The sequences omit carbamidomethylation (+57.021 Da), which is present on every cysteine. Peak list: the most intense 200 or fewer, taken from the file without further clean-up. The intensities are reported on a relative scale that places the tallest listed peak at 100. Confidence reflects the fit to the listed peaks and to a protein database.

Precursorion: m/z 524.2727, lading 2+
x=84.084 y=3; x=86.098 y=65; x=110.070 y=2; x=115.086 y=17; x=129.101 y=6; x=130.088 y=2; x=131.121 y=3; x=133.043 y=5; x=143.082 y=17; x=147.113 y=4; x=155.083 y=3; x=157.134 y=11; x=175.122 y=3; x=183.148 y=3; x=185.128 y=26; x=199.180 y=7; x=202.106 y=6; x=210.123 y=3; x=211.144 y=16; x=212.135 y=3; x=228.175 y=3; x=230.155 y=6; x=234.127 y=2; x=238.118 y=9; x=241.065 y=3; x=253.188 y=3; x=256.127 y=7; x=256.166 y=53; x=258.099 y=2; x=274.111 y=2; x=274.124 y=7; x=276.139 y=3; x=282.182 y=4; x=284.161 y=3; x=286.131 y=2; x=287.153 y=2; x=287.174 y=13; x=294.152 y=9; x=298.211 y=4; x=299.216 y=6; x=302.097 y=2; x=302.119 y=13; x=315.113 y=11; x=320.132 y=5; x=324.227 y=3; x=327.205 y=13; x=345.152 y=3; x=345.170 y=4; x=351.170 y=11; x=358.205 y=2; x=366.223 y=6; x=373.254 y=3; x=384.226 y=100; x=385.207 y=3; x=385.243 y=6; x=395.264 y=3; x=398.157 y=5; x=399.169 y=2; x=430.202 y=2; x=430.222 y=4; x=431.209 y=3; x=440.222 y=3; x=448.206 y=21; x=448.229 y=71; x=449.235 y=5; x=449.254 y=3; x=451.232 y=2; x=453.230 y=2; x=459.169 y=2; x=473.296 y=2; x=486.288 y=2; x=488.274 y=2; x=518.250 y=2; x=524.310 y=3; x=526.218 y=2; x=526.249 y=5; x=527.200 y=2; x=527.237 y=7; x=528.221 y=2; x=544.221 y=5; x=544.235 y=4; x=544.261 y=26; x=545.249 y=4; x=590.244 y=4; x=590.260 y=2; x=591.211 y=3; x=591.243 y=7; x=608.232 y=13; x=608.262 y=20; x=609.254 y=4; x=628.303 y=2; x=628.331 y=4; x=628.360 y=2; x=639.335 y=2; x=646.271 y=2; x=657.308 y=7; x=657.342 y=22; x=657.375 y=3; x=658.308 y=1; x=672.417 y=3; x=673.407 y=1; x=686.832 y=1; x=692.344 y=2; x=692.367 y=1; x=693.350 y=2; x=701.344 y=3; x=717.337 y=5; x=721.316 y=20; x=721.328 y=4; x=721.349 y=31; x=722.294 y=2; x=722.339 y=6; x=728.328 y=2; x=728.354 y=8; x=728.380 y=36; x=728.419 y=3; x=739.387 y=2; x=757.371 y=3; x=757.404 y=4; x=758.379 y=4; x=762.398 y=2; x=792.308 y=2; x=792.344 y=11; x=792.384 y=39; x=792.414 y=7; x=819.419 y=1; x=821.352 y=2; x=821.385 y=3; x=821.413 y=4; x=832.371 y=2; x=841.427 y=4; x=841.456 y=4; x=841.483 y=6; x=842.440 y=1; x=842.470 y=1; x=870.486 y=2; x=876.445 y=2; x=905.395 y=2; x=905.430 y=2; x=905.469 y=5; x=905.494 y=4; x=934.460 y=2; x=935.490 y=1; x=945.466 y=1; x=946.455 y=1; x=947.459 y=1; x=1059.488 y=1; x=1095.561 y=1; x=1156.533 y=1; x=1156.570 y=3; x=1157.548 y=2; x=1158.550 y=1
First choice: AALALCPGM[Oxidation]K, 0.99
Theoretical neutral mass: 1046.5253 Da | Error: +5.3 ppm | Intensity explained: 55% | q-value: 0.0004 | Residues whose order the peaks leave open: none
Marked peaks:
* 84.084 = Imm-K-NH3
* 86.098 = Imm-L/I
* 115.086 = a2
* 129.101 = y1-H2O
* 130.088 = y1-NH3
* 133.043 = Imm-C(cam)
* 143.082 = b2
* 147.113 = y1
* 228.175 = a3
* 230.155 = y2-CH4SO
* 256.166 = b3
* 276.139 = y2-H2O
* 287.174 = y3-CH4SO
* 294.152 = y2
* 298.211 = internal LAL
* 302.119 = internal PGM[Oxidation]
* 315.113 = internal CPG
* 327.205 = b4
* 351.170 = y3
* 384.226 = y4-CH4SO
* 431.209 = y4-NH3
* 448.229 = y4
* 449.235 = y4 isotope
* 453.230 = y8++
* 544.261 = y5-CH4SO
* 591.211 = y5-NH3
* 608.262 = y5
* 657.342 = y6-CH4SO
* 721.328 = y6
* 728.380 = y7-CH4SO
* 792.384 = y7
* 841.456 = y8-CH4SO
* 842.470 = y8-CH4SO isotope
* 905.469 = y8

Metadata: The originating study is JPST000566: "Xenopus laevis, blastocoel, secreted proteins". Material from Xenopus laevis was analysed. For digestion, trypsin was used.